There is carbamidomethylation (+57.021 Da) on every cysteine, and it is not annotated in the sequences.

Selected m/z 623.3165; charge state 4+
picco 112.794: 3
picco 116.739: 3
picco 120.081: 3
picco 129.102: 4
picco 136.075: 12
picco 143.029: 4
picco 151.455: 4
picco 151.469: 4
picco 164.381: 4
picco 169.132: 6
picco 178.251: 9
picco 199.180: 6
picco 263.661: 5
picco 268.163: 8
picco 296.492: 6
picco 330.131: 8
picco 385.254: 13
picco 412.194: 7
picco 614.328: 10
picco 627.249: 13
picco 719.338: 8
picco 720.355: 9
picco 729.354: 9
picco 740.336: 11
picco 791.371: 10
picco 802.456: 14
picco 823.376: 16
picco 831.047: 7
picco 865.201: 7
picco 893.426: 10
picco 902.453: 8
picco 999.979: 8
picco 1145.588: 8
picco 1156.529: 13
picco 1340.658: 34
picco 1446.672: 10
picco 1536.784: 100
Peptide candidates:
- M[+15.9949]HDLNITIPVAIHLDHGSSFEK - high
PTMs: oxidation on M1 | Elemental formula: C110H172N30O34S | Theoretical neutral mass: 2489.2373 Da | Mass error: -0.2 ppm | Share of listed intensity explained: 55% | Backbone bonds with an ion: 7 of 21 | Measured neutral mass: 2489.237 Da | Termini: one end was not made by the enzyme | Order not fixed by the main ion series: M1-N5, T7-I8, A11-I12, H13-D15, H16-K22
Assignments:
picco 112.794: 3 ?
picco 116.739: 3 ?
picco 120.081: 3 Imm-F
picco 129.102: 4 y1-H2O
picco 136.075: 12 ?
picco 143.029: 4 ?
picco 151.455: 4 ?
picco 151.469: 4 ?
picco 164.381: 4 ?
picco 169.132: 6 ?
picco 178.251: 9 ?
picco 199.180: 6 ?
picco 263.661: 5 ?
picco 268.163: 8 internal PVA
picco 296.492: 6 ?
picco 330.131: 8 ?
picco 385.254: 13 ?
picco 412.194: 7 b7-H2O++
picco 614.328: 10 ?
picco 627.249: 13 b5
picco 719.338: 8 ?
picco 720.355: 9 y13++
picco 729.354: 9 ?
picco 740.336: 11 b6
picco 791.371: 10 y7
picco 802.456: 14 ?
picco 823.376: 16 b7-H2O
picco 831.047: 7 ?
picco 865.201: 7 ?
picco 893.426: 10 ?
picco 902.453: 8 ?
picco 999.979: 8 ?
picco 1145.588: 8 ?
picco 1156.529: 13 y10
picco 1340.658: 34 y12
picco 1446.672: 10 ?
picco 1536.784: 100 y14

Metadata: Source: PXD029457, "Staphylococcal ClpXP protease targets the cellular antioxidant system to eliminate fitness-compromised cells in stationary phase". The origin of the sample is Staphylococcus aureus. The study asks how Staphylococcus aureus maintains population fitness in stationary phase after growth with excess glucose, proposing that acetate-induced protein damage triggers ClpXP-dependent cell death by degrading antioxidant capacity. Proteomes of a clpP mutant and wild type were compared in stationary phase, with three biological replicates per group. Proteins were proteolysed with trypsin. Instrument used: Orbitrap Fusion Lumos.